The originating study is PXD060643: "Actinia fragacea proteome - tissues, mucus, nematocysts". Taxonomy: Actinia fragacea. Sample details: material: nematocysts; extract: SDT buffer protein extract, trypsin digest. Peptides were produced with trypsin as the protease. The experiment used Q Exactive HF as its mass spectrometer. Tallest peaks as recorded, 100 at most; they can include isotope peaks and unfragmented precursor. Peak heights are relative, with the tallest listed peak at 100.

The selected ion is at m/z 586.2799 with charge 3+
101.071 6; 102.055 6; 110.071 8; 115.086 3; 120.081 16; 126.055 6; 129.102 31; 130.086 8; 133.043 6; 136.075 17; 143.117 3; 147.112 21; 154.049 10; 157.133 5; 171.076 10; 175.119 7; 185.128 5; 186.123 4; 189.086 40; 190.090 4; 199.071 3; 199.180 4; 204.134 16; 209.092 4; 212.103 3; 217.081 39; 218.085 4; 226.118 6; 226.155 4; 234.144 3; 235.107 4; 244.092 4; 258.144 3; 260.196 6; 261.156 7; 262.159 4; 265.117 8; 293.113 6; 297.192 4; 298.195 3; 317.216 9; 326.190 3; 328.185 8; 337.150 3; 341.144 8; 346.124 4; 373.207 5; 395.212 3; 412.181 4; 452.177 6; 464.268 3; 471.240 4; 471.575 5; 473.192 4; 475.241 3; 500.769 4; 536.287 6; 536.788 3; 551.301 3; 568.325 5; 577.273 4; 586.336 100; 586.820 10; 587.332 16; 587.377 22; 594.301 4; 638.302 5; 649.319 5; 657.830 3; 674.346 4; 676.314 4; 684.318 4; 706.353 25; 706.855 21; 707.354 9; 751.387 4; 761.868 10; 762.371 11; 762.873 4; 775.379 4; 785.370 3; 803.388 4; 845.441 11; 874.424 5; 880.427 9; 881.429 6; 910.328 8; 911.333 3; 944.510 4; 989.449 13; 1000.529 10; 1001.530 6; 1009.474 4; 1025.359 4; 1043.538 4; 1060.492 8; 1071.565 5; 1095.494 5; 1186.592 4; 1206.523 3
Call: SEEPQDAPKVDEDIGK
Probability correct: 0.99
Calculated monoisotopic mass: 1755.8163 Da
Share of listed intensity explained: 43%
Bonds covered: 11 of 15
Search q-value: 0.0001
Observed mass: 1755.818 Da
Residues whose order the peaks leave open: S1-E2, P8-K9, D11-D13
Annotation: 189.086 = a2 | 217.081 = b2 | 129.102 = y1-H2O | 706.353 = y13²⁺ | 706.855 = y13²⁺ M+1 | 147.112 = y1 | 204.134 = y2 | 762.371 = y14-H2O²⁺ M+1 | 1000.529 = y9 | 761.868 = y14-H2O²⁺ | 317.216 = y3 | 707.354 = y13²⁺ M+2 | 130.086 = y1-NH3 | 341.144 = internal PQD | 102.055 = imm(E) | 101.071 = imm(Q) | 1001.530 = y9 M+1 | 536.287 = y10²⁺ | 1071.565 = y10 | 471.575 = y13³⁺ M+1 | 649.319 = y12-NH3²⁺ | 190.090 = a2 M+1 | 412.181 = internal PQDA | 775.379 = y7 | 684.318 = internal PKVDED | 676.314 = y6 | 346.124 = b3 | 762.873 = y14-H2O²⁺ M+2 | 1186.592 = y11 | 297.192 = internal APK | 500.769 = y9²⁺ | 218.085 = b2 M+1 | 471.240 = y13³⁺ | 186.123 = y2-H2O | 657.830 = y12²⁺ | 536.788 = y10²⁺ M+1 | 199.071 = b2-H2O